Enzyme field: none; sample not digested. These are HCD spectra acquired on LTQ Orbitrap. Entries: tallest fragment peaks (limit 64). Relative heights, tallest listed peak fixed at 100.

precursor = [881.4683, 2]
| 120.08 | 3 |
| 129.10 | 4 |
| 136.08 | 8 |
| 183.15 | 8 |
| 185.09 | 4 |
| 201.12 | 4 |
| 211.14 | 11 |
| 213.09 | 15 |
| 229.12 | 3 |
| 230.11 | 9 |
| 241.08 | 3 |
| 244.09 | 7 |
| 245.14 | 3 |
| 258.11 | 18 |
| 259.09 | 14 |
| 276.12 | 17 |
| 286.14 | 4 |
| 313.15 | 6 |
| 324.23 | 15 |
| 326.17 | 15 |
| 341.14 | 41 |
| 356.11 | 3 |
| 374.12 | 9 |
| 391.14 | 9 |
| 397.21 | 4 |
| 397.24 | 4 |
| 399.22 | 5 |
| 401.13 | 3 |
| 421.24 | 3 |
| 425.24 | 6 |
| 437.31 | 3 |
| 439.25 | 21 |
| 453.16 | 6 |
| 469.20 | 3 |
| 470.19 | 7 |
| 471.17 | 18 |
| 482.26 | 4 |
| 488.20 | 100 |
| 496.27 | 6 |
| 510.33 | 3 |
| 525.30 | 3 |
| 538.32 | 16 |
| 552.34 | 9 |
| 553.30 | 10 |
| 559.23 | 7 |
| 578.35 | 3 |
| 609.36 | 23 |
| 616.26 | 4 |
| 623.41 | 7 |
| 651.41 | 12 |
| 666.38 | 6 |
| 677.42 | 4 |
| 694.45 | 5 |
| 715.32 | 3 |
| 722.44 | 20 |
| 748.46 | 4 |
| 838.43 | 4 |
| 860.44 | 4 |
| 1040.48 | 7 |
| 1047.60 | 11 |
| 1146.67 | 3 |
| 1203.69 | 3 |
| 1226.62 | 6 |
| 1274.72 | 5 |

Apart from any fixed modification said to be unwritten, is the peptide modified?
No modification to report.

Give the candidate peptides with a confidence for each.
LPIIDVAPLDVGAPDQE
Confidence: very strong

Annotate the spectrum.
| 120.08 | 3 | ?
| 129.10 | 4 | ?
| 136.08 | 8 | ?
| 183.15 | 8 | a2
| 185.09 | 4 | int PD-CO
| 201.12 | 4 | int ID-CO
| 211.14 | 11 | b2
| 213.09 | 15 | int PD
| 229.12 | 3 | int ID
| 230.11 | 9 | ?
| 241.08 | 3 | ?
| 244.09 | 7 | int DQ
| 245.14 | 3 | ?
| 258.11 | 18 | y2-H2O
| 259.09 | 14 | y2-NH3
| 276.12 | 17 | y2
| 286.14 | 4 | int DVA
| 313.15 | 6 | ?
| 324.23 | 15 | b3
| 326.17 | 15 | int PLD
| 341.14 | 41 | int PDQ
| 356.11 | 3 | ?
| 374.12 | 9 | y3-NH3
| 391.14 | 9 | y3
| 397.21 | 4 | int APLD
| 397.24 | 4 | ?
| 399.22 | 5 | int IDVA
| 401.13 | 3 | ?
| 421.24 | 3 | ?
| 425.24 | 6 | int PLDV
| 437.31 | 3 | b4
| 439.25 | 21 | int PIID
| 453.16 | 6 | ?
| 469.20 | 3 | ?
| 470.19 | 7 | y4-H2O
| 471.17 | 18 | y4-NH3
| 482.26 | 4 | int PLDVG
| 488.20 | 100 | y4
| 496.27 | 6 | ?
| 510.33 | 3 | ?
| 525.30 | 3 | ?
| 538.32 | 16 | int PIIDV
| 552.34 | 9 | b5
| 553.30 | 10 | int PLDVGA
| 559.23 | 7 | y5
| 578.35 | 3 | ?
| 609.36 | 23 | int PIIDVA
| 616.26 | 4 | y6
| 623.41 | 7 | a6
| 651.41 | 12 | b6
| 666.38 | 6 | ?
| 677.42 | 4 | ?
| 694.45 | 5 | a7
| 715.32 | 3 | y7
| 722.44 | 20 | b7
| 748.46 | 4 | ?
| 838.43 | 4 | ?
| 860.44 | 4 | ?
| 1040.48 | 7 | y10
| 1047.60 | 11 | b10
| 1146.67 | 3 | b11
| 1203.69 | 3 | b12
| 1226.62 | 6 | ?
| 1274.72 | 5 | b13

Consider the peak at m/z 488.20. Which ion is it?
That peak, m/z 488.20, is y4: the last 4 residues (PDQE), charge 1+.